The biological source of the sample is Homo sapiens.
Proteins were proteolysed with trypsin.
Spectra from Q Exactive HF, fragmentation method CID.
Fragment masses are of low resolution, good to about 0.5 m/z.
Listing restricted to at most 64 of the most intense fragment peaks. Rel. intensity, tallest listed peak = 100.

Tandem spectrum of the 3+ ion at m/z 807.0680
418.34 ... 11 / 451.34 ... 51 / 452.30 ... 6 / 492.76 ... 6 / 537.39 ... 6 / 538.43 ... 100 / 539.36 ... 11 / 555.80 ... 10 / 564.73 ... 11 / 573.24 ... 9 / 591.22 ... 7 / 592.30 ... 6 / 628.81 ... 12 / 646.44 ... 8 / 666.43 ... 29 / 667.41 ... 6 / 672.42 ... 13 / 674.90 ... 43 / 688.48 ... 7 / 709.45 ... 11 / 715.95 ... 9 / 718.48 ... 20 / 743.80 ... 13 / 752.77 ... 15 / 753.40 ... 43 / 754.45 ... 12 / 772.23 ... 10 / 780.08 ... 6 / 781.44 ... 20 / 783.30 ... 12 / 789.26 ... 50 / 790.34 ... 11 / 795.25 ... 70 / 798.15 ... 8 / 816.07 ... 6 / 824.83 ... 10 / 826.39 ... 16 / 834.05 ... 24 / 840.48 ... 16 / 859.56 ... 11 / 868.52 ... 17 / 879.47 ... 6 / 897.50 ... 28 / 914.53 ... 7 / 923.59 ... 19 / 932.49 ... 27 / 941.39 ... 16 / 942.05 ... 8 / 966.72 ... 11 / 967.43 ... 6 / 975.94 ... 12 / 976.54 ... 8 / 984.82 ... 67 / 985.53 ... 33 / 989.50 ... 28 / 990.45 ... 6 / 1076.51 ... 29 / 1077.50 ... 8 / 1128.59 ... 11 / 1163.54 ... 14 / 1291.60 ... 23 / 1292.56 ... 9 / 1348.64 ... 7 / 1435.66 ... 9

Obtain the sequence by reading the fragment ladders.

Precursor neutral mass is 2418.182 Da (m/z 807.0680, charge state 3+).

y ions in order from the C-terminus, measured from water plus a proton (19.018):
y1 451.34: +432.32 = K(+304.21)
y2 538.43: +87.09 = S
y3 666.43: +128.00 = Q
y4 753.40: +86.97 = S
y5 840.48: +87.08 = S
y6 897.50: +57.02 = G
y? 1128.59: +231.09 = a gap consistent with A + C(+57.02)
MH+ minus the last y ion: 1290.60 = unidentified residues

b fragments, read from the N-terminus, starting with one proton (1.007):
b1 418.34: +417.33 = L/I with the terminal +304.21
b? 826.39: +408.05 = unidentified residues
b? 989.50: +163.11 = Y
b? 1076.51: +87.01 = S
b? 1163.54: +87.03 = S
b? 1291.60: +128.06 = Q
b? 1348.64: +57.04 = G
b? 1435.66: +87.02 = S

From b 1435.66, y 897.50 and the neutral mass: 87.04 = S

Combined: (tmtpro)-L[gap 408.05]YSSQGSSGSSQSK(tmtpro). These steps give only the mass of each gap. Read L as L or I.

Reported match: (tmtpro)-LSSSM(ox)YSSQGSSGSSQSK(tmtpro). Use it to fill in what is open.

408.05: SSSM(ox), 408.131 by calculation
Total: 2418.183 Da calculated, 2418.182 Da from the precursor.

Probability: 0.99
Peak assignments: y1 = 451.34, y2 = 538.43, y3 = 666.43, y4 = 753.40, y5 = 840.48, y6 = 897.50, y7^2 = 492.76, y9 = 1128.59, y9^2 = 564.73, y10^2 = 628.81, y11^2 = 672.42, y12^2 = 715.95, y15^2 = 914.53, b1 = 418.34, b5 = 826.39, b6 = 989.50, b7 = 1076.51, b8 = 1163.54, b9 = 1291.60, b9^2 = 646.44, b10 = 1348.64, b10^2 = 674.90, b11 = 1435.66, b11^2 = 718.48, b14^2 = 834.05, b16^2 = 941.39, b17^2 = 984.82, y6-H2O = 879.47, y7-NH3 = 967.43, y9-H2O^2 = 555.80, b11-H2O^2 = 709.45, b13-H2O^2 = 781.44, b15-H2O^2 = 868.52, b16-H2O^2 = 932.49, b17-H2O^2 = 975.94, y1 M+1 = 452.30, y2 M+1 = 539.36, y3 M+1 = 667.41, y4 M+1 = 754.45, b6 M+1 = 990.45, b7 M+1 = 1077.50, b9 M+1 = 1292.56